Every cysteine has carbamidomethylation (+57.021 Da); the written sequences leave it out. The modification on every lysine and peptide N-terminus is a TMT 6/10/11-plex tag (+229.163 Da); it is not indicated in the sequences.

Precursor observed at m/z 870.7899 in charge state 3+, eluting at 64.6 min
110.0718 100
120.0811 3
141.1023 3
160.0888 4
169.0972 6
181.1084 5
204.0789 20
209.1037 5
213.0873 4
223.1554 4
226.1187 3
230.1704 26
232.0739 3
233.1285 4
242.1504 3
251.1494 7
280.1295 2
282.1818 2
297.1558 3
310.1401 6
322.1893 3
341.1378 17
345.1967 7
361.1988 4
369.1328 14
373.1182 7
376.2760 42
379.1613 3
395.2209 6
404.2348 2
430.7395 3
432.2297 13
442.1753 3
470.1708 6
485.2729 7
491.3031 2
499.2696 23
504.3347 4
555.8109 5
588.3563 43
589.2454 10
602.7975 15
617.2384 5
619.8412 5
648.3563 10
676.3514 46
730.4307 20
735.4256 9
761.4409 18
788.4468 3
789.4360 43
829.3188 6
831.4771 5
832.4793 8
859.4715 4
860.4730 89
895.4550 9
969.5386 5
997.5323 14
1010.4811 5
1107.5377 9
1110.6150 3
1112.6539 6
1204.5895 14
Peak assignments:
y1: 376.2760
y2: 491.3031
y3: 588.3563
y4: 735.4256
y5: 895.4550
y6: 1010.4811
y7: 1107.5377
y8: 1204.5895
y8(2+): 602.7975
b1: 345.1967
b2: 432.2297
b4: 676.3514
b5: 789.4360
b6: 860.4730
b7: 997.5323
b7(2+): 499.2696
b8: 1110.6150
b8(2+): 555.8109
b9(2+): 619.8412
a2: 404.2348
a4: 648.3563
a5: 761.4409
a6: 832.4793
a7: 969.5386
internal-PA-28: 141.1023
internal-PA: 169.0972
internal-AH-28: 181.1084
internal-AH: 209.1037
internal-PD: 213.0873
internal-HI-28: 223.1554
internal-QP: 226.1187
internal-IQ: 242.1504
internal-HI: 251.1494
internal-QPA: 297.1558
internal-PPD: 310.1401
internal-IAH: 322.1893
internal-PDC: 373.1182
internal-PPDC: 470.1708
internal-PPDCF: 617.2384
imm H: 110.0718
imm F: 120.0811
whole tag: 230.1704
Top candidate: DSPFIAHIQPAPPDCFPDK
Certainty: 0.99
Chemical formula: C114[13C]8H182N26[15N]2O33S
Calculated mass: 2609.3354 Da
Share of listed intensity explained: 81%
Bonds covered: 16 of 18
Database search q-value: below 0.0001

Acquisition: Taxonomy: Mus musculus. Recorded for this sample: material: skeletal muscle. Proteolysis was carried out with trypsin. Spectrometer: Q Exactive HF.